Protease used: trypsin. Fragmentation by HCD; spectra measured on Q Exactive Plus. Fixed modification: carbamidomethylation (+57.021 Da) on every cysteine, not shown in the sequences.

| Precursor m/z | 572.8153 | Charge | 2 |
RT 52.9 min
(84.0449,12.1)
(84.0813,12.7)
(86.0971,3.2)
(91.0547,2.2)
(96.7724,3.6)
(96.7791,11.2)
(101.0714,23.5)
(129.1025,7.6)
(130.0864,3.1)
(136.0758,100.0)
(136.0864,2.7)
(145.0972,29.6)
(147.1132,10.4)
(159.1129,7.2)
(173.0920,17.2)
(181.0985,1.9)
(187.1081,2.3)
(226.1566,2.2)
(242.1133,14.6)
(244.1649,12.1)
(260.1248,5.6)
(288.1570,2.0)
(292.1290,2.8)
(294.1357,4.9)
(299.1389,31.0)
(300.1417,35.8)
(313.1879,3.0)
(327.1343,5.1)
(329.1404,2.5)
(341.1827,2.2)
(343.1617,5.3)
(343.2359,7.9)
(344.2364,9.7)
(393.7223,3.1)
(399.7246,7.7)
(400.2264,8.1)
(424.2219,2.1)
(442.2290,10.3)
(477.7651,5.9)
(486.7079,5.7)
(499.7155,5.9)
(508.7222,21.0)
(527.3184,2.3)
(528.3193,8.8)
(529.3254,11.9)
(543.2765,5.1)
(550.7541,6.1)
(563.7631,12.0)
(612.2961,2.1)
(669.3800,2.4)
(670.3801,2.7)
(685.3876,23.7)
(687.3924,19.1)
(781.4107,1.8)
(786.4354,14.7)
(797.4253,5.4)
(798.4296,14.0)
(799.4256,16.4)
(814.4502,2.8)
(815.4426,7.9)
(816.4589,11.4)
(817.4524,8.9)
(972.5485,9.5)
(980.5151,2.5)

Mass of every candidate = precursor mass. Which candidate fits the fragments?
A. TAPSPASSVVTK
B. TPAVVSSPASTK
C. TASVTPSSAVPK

Select C (TASVTPSSAVPK).

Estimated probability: 99%
Marked peaks: 84.08 [K-NH3 immonium], 129.10 [y1-H2O], 130.09 [y1-NH3], 145.10 [a2], 147.11 [y1], 173.09 [b2], 226.16 [y2-H2O], 242.11 [b3-H2O], 244.16 [y2], 260.12 [b3], 288.16 [int SVT], 341.18 [b4-H2O], 343.16 [int PSSA], 343.24 [y3], 393.72 [y8++], 442.23 [b5-H2O], 477.77 [y10-H2O++], 685.39 [y7], 786.44 [y8], 972.55 [y10], 980.52 [b11-H2O]